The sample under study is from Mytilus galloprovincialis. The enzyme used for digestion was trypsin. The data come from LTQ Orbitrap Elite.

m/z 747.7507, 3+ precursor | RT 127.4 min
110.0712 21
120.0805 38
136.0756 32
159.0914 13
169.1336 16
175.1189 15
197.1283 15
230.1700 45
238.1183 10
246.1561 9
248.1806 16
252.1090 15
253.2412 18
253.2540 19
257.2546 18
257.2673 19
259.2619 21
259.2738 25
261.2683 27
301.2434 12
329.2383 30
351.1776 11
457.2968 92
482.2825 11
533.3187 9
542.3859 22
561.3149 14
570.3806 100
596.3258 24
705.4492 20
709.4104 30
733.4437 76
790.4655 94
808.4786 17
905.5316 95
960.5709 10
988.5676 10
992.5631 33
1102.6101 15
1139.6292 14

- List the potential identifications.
  [TMT6plex]-VQLYGPTNFSPVINHVAR
Posterior probability: 0.99

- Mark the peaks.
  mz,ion
175.1189,y1
246.1561,y2
482.2825,y4
596.3258,y5
709.4104,y6
808.4786,y7
905.5316,y8
992.5631,y9
1139.6292,y10
329.2383,b1
457.2968,b2
570.3806,b3
733.4437,b4
790.4655,b5
988.5676,b7
1102.6101,b8
561.3149,y10-H2O 2+
301.2434,a1
542.3859,a3
705.4492,a4
960.5709,a7
169.1336,internal PV-CO
197.1283,internal PV
252.1090,internal NH
351.1776,internal NHV
110.0712,Imm-H
120.0805,Imm-F
136.0756,Imm-Y
230.1700,whole tag

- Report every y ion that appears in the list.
  y1, y2, y4, y5, y6, y7, y8, y9 and y10.